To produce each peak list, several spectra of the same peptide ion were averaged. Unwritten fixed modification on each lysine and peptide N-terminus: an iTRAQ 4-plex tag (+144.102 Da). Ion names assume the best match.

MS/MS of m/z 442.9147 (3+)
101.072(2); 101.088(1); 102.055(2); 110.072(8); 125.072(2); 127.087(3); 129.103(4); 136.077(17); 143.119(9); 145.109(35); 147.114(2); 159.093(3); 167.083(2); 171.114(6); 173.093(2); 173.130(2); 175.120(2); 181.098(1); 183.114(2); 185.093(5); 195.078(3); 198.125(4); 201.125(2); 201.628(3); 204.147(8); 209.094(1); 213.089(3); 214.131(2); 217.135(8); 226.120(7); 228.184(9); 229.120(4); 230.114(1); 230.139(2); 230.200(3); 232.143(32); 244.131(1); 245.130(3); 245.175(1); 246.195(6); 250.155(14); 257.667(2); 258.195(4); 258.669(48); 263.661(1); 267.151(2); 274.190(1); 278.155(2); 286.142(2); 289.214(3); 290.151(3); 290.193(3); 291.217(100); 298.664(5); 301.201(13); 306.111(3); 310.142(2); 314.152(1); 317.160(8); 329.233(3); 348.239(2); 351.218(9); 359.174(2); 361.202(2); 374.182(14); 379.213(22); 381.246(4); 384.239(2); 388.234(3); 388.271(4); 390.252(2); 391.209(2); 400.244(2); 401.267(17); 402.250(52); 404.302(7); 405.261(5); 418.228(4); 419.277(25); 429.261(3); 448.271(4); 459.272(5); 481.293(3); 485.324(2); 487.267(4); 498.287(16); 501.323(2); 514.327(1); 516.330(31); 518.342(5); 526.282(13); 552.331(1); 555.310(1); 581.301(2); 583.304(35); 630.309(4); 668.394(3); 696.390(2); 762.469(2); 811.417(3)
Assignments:
291.217 → y1
419.277 → y2
516.330 → y3
258.669 → y3++
232.143 → b1
379.213 → b2
526.282 → b3
583.304 → b4
696.390 → b5
811.417 → b6
274.190 → y1-NH3
401.267 → y2-H2O
402.250 → y2-NH3
201.628 → y2-NH3++
250.155 → y3-NH3++
361.202 → b2-H2O
204.147 → a1
351.218 → a2
498.287 → a3
555.310 → a4
668.394 → a5
143.119 → int(GL-CO)
171.114 → int(GL)
185.093 → int(DP-CO)
198.125 → int(PQ-CO)
201.125 → int(LD-CO)
213.089 → int(DP)
226.120 → int(PQ)
229.120 → int(LD)
286.142 → int(GLD)
101.072 → imm(Q)
145.109 → cleaved tag
Top candidate: SFFGLDPQK (99%)
Theoretical neutral mass: 1325.7223 Da
Intensity explained: 68%
Bond coverage: 8 of 8
Stretches of unproven order: none

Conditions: Organism of origin: Plasmodium falciparum. For these spectra the fragmentation method was HCD.